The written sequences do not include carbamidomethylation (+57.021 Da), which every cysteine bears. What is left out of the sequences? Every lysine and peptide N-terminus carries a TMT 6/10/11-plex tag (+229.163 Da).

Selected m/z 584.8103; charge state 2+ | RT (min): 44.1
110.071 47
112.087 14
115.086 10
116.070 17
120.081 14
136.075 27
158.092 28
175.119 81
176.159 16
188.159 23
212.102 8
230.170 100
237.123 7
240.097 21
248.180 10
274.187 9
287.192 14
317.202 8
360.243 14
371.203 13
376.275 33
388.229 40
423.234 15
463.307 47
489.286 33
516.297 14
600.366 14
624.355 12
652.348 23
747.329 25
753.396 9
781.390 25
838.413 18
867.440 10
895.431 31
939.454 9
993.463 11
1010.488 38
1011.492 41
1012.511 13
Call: GTTYEGGVR (almost certain)
Modifications: only the fixed ones
Theoretical neutral mass: 1167.6087 Da
Error: -2.3 ppm
Cleavages seen: 7 of 8
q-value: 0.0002
Neutral mass: 1167.606 Da
Annotation:
110.071 47 n/a
112.087 14 imm(R-17)
115.086 10 n/a
116.070 17 n/a
120.081 14 n/a
136.075 27 imm(Y)
158.092 28 y1-17
175.119 81 y1
176.159 16 n/a
188.159 23 n/a
212.102 8 n/a
230.170 100 intact tag
237.123 7 n/a
240.097 21 n/a
248.180 10 n/a
274.187 9 y2
287.192 14 b1
317.202 8 n/a
360.243 14 a2
371.203 13 y4-17
376.275 33 n/a
388.229 40 y4
423.234 15 n/a
463.307 47 n/a
489.286 33 b3
516.297 14 n/a
600.366 14 n/a
624.355 12 a4
652.348 23 b4
747.329 25 n/a
753.396 9 a5
781.390 25 b5
838.413 18 b6
867.440 10 a7
895.431 31 b7
939.454 9 n/a
993.463 11 n/a
1010.488 38 n/a
1011.492 41 n/a
1012.511 13 n/a

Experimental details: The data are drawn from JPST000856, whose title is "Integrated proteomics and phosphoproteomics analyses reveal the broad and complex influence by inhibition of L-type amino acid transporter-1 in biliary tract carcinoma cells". The sample was sourced from Homo sapiens. Sample details: strain: KKU-100; material: biliary tract cancer cells; extract: whole proteome. Proteins were digested with trypsin. The measurements were made on Q Exactive.